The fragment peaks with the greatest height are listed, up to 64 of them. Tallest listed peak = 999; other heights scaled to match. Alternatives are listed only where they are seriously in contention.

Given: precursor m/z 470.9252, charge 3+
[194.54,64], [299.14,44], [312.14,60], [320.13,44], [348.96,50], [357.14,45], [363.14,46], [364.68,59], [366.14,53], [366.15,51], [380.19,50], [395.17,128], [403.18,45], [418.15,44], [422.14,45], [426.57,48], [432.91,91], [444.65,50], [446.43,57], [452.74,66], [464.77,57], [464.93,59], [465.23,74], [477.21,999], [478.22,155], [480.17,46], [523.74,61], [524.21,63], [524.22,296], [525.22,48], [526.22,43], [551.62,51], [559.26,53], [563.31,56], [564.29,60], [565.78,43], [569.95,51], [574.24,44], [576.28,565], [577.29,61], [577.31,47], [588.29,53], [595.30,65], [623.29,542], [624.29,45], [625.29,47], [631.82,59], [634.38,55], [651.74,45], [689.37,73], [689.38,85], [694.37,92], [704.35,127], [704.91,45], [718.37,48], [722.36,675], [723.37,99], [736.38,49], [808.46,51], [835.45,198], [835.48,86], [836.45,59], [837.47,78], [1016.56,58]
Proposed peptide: ASVHEVVLVGGSTR
Posterior probability: 99%
Other candidates: n/a
Modifications: none | Theoretical neutral mass: 1409.7627 Da | Intensity explained: 62% | Cleavages seen: 7 of 13 | Protein: Heat shock protein 70 (Q6WGI4) | Order not shown by the fragments: A1-H4, S12-R14
Peak identities:
363.14	y3
395.17	b4
403.18	y4-NH3
477.21	y5
478.22	y5 13C
524.22	b5
525.22	b5 13C
576.28	y6
623.29	b6
624.29	b6 13C
689.38	y7
694.37	a7
704.35	b7-H2O
722.36	b7
723.37	b7 13C
835.45	b8
1016.56	y10

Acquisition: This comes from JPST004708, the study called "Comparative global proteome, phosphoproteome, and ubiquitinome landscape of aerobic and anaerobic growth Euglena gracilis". The sample was sourced from Euglena gracilis. Experimental condition: strain: NIES-48; material: cells; treatment: aerobic; medium: nitrogen-free modified Cramer-Myers medium pH 3.5; extract: K-epsilon-GG ubiquitin remnant peptide enrichment; method: timsTOF HT, 60 min gradient, DDA. Proteolytic enzyme: trypsin. Fragment masses are of low resolution, good to about 0.5 m/z.